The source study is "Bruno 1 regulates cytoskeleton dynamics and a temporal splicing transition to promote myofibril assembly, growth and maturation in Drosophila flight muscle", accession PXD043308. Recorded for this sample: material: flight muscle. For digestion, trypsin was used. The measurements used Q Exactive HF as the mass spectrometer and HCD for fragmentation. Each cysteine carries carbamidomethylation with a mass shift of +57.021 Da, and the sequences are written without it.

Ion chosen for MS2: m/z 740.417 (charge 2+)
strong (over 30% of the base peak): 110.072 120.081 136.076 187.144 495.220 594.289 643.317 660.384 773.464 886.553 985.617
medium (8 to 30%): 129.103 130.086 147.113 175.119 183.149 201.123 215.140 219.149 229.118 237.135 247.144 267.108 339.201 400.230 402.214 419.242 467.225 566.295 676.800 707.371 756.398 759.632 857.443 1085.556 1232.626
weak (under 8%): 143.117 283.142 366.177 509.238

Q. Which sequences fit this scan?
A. IDEHVILGALPFR
How sure: secure
Not ruled out: -

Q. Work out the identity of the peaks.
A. {"110.072": "Imm-H", "120.081": "Imm-F", "175.119": "y1", "201.123": "a2", "229.118": "b2", "237.135": "internal HV", "267.108": "internal EH", "339.201": "internal GALP", "366.177": "internal EHV", "402.214": "y3-NH3", "419.242": "y3", "467.225": "a4", "495.220": "b4", "566.295": "a5", "594.289": "b5", "660.384": "y6", "707.371": "b6", "773.464": "y7", "886.553": "y8", "985.617": "y9"}
Likely co-fragmented peptide: VFFDITIGGEPAGR/2 at m/z 739.89, with b2 247.144, y4 400.230, b4 509.238, y7 643.317, y8 756.398, y9 857.443, y11 1085.556, y12 1232.626